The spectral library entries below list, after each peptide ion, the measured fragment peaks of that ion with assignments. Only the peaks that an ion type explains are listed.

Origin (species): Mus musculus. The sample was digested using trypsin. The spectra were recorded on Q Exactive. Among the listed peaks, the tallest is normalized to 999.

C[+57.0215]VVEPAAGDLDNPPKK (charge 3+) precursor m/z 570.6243
129.0661 27 AG internal
129.1026 190 y1-H2O+
130.0863 64 y1-NH3+
133.0432 145 a1+
141.1025 216 PA-CO internal
147.1128 99 y1+
169.0975 262 PA internal
201.1237 216 VE-CO internal
226.1552 116 PK internal
229.1184 173 VE internal
230.0766 26 DN internal
232.1118 999 a2+
240.1353 134 PAA internal
244.0934 109 AGD internal
260.1066 440 b2+
275.2088 20 y2+
315.1307 22 AAGD internal
323.2081 213 PPK internal
326.1708 49 VEP internal
331.1804 60 a3+
344.1443 62 DLD internal
359.1751 214 b3+
372.2619 132 y3+
397.2106 22 VEPA internal
412.1819 141 PAAGD internal
451.3040 63 y4-H2O+
469.3139 603 y4+
470.2082 25 b4-H2O+
488.2183 335 b4+
527.7809 29 y10++
566.3309 61 y5-NH3+
583.3577 236 y5+
585.2716 54 b5+
611.8261 365 y12++
656.3091 135 b6+
698.3866 191 y6+
727.3431 60 b7+
811.4697 133 y7+
926.4951 98 y8+
983.5176 269 y9+
1054.5563 241 y10+
1125.5936 88 y11+
1222.6395 97 y12+
Conf.: firm

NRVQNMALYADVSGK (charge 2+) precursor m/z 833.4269
129.1023 271 y1-H2O+
130.0863 46 y1-NH3+
136.0757 312 Imm-Y
147.1127 262 y1+
186.1248 72 y2-H2O+
204.1346 399 y2+
291.1672 767 y3+
350.1325 79 YAD internal
390.2366 264 y4+
407.7037 93 b7++
505.2563 116 y5+
576.2958 145 y6+
739.3546 105 y7+
814.3926 143 b7+
824.9238 110 parent-NH3++
899.4876 265 a8+
927.4784 593 b8+
1090.5476 130 b9+
1276.6102 999 b11+
Conf.: firm

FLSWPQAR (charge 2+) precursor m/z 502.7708
70.0660 179 Imm-P
84.0452 163 Imm-Q-NH3
86.0972 999 Imm-L/I
101.0716 100 Imm-Q
112.0876 10 Imm-R-NH3
120.0813 529 Imm-F
158.0926 10 y1-NH3+
159.0920 66 Imm-W
173.1292 52 LS-CO internal
175.1195 124 y1+
183.1130 22 LS-H2O internal
201.1239 62 LS internal
226.1192 31 PQ internal
233.1653 224 a2+
246.1245 19 SW-CO internal
261.1602 69 b2+
274.1184 19 SW internal
454.2436 32 y4-NH3+
471.2689 132 y4+
657.3499 28 y5+
744.3792 158 y6+
Conf.: firm